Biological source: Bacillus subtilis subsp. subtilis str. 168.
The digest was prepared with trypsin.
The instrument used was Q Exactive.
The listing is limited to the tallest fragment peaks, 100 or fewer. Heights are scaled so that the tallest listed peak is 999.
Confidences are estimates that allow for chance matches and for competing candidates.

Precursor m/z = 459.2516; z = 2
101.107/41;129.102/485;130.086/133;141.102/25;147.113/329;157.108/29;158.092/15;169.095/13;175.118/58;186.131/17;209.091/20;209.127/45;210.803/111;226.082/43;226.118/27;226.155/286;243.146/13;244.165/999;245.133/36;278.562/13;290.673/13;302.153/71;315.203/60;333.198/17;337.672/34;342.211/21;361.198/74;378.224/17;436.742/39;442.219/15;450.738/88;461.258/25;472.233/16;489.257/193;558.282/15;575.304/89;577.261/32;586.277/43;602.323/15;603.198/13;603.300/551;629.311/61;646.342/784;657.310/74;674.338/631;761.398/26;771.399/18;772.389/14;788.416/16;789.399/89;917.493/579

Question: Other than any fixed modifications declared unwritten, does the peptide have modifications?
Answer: No, there is none to report.

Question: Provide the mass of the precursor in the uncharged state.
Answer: With 1.00728 as the proton mass, (m/z − 1.00728) × 2 = 916.489 Da.

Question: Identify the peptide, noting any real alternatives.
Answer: RGFQNAPK
Estimated probability: 99%
Other contenders: none in contention

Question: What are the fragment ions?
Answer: 101.107 -> immonium K, 129.102 -> y1-H2O, 130.086 -> y1-NH3, 141.102 -> int. AP-CO, 147.113 -> y1, 169.095 -> int. AP, 226.155 -> y2-H2O, 244.165 -> y2, 245.133 -> b4++, 302.153 -> b5++, 315.203 -> y3, 337.672 -> b6++, 361.198 -> b3, 450.738 -> precursor-NH3++, 472.233 -> b4-NH3, 489.257 -> b4, 575.304 -> a5, 586.277 -> b5-NH3, 603.300 -> b5, 646.342 -> a6, 657.310 -> b6-NH3, 674.338 -> b6, 761.398 -> y7, 917.493 -> precursor

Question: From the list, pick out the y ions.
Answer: y1, y2, y3 and y7.

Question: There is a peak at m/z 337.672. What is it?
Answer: At m/z 337.672 the ion is b6++, which denotes the first 6 residues (RGFQNA), charge 2+.

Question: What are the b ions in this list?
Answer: b3, b4, b5 and b6.

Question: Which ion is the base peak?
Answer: At m/z 244.165: y2, corresponding to the last 2 residues (PK), charge 1+.